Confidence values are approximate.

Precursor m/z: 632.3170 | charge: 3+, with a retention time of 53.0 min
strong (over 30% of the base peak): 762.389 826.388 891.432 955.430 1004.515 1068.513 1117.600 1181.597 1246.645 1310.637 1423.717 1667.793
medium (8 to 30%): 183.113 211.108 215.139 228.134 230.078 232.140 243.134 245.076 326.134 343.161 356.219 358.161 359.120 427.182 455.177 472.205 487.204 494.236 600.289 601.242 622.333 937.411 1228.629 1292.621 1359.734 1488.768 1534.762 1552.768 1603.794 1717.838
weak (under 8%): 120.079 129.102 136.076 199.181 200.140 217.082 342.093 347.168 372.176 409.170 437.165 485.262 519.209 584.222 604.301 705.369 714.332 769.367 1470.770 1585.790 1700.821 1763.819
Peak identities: 232.140 (y2+) | 347.168 (y3+) | 494.236 (y4+) | 622.333 (y5+) | 769.367 (y6+) | 826.388 (y7+) | 955.430 (y8+) | 1068.513 (y9+) | 1181.597 (y10+) | 1310.637 (y11+) | 1423.717 (y12+) | 1552.768 (y13+) | 1667.793 (y14+) | 228.134 (b2+) | 343.161 (b3+) | 472.205 (b4+) | 714.332 (b6+) | 705.369 (y6-CH4SO+) | 762.389 (y7-CH4SO+) | 891.432 (y8-CH4SO+) | 937.411 (y8-H2O+) | 1004.515 (y9-CH4SO+) | 1117.600 (y10-CH4SO+) | 1246.645 (y11-CH4SO+) | 1292.621 (y11-H2O+) | 1359.734 (y12-CH4SO+) | 1488.768 (y13-CH4SO+) | 1534.762 (y13-H2O+) | 1603.794 (y14-CH4SO+) | 1717.838 (y15-CH4SO+) | 1763.819 (y15-H2O+) | 211.108 (b2-NH3+) | 326.134 (b3-NH3+) | 455.177 (b4-NH3+) | 200.140 (a2+) | 215.139 (int(EL-CO)) | 217.082 (int(DE-CO)) | 230.078 (int(ND)) | 243.134 (int(EL)) | 245.076 (int(DE)) | 356.219 (int(LEI)) | 358.161 (int(DEL)) | 359.120 (int(NDE)) | 372.176 (int(ELE)) | 485.262 (int(ELEI)) | 487.204 (int(DELE)) | 120.079 (Imm-F)
Best match: LNDELEIIEGM(ox)KFDRG
Est. probability: 99%
Modifications: oxidation on M11 | Calculated monoisotopic mass: 1893.9142 Da | Share of listed intensity explained: 91% | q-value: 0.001 | Protein: 60 kDa heat shock protein, mitochondrial (HSPD1, P10809) | Stretches of unproven order: L1-N2, R15-G16

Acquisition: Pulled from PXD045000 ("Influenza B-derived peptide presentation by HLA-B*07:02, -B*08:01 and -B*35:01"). The sample analysed here came from Homo sapiens. Sample details: strain: C1R.B*35:01; material: B-lymphoblastoid cells; genotype: transfected with HLA-B*35:01; treatment: uninfected; extract: HLA class I peptides immunopurified with W6/32 antibody; fraction: pool 3. The peptides were not produced by a protease digestion step. Mass spectrometer: Q Exactive.